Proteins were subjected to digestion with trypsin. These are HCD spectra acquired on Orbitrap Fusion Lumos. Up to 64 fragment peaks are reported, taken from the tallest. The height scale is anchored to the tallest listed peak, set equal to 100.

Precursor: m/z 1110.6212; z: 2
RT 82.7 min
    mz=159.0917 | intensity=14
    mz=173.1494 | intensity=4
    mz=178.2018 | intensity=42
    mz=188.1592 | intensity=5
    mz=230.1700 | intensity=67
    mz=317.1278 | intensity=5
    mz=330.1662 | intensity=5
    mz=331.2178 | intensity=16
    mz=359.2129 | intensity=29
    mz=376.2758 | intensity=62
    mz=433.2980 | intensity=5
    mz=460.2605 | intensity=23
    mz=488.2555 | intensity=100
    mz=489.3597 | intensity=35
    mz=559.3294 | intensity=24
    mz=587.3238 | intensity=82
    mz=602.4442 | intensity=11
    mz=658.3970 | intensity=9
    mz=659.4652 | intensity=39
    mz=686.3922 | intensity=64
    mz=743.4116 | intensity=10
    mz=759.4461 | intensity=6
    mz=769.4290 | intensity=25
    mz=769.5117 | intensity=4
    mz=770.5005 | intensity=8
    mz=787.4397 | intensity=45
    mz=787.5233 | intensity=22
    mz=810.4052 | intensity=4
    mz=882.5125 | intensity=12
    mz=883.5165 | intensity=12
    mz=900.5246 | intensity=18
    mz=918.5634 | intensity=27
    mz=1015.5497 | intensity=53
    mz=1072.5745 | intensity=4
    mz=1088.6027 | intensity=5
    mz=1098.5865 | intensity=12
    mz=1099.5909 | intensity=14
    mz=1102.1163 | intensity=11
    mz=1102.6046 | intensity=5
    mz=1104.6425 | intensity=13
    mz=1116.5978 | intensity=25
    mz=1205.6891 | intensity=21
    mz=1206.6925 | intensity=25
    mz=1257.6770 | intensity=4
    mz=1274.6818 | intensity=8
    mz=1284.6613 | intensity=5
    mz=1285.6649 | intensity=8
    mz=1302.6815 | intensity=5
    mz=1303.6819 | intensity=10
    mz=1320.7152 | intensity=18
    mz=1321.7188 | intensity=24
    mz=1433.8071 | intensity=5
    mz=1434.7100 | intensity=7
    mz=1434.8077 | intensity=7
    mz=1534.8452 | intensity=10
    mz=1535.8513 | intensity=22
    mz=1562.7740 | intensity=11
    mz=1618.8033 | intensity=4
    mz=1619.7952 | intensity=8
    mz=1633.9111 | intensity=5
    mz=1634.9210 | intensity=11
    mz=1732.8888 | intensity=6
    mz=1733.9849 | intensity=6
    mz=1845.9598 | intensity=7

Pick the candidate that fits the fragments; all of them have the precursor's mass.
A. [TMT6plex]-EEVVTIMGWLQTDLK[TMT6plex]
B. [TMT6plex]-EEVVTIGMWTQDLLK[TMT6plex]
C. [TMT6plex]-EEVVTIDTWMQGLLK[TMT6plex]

Choice C, [TMT6plex]-EEVVTIDTWMQGLLK[TMT6plex]. Compare the matched b and y ions: 14 for A, 16 for B and 22 for C.

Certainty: very strong, 99%
Identified fragments:
376.2758 y1
489.3597 y2
602.4442 y3
659.4652 y4
787.5233 y5
918.5634 y6
1104.6425 y7
1205.6891 y8
1320.7152 y9
1433.8071 y10
1534.8452 y11
1633.9111 y12
359.2129 b1
488.2555 b2
587.3238 b3
686.3922 b4
787.4397 b5
900.5246 b6
1015.5497 b7
1116.5978 b8
1302.6815 b9
1618.8033 b12
770.5005 y5-17
1303.6819 y9-17
769.4290 b5-18
882.5125 b6-18
1098.5865 b8-18
1284.6613 b9-18
331.2178 a1
460.2605 a2
559.3294 a3
658.3970 a4
759.4461 a5
1088.6027 a8
1274.6818 a9
1102.1163 p-17^2+
317.1278 int MQG
330.1662 int TID
159.0917 immonium W
230.1700 cleaved tag
883.5165 b6-18 iso1
1099.5909 b8-18 iso1
1206.6925 y8 iso1
1321.7188 y9 iso1
1434.8077 y10 iso1
1619.7952 b12 iso1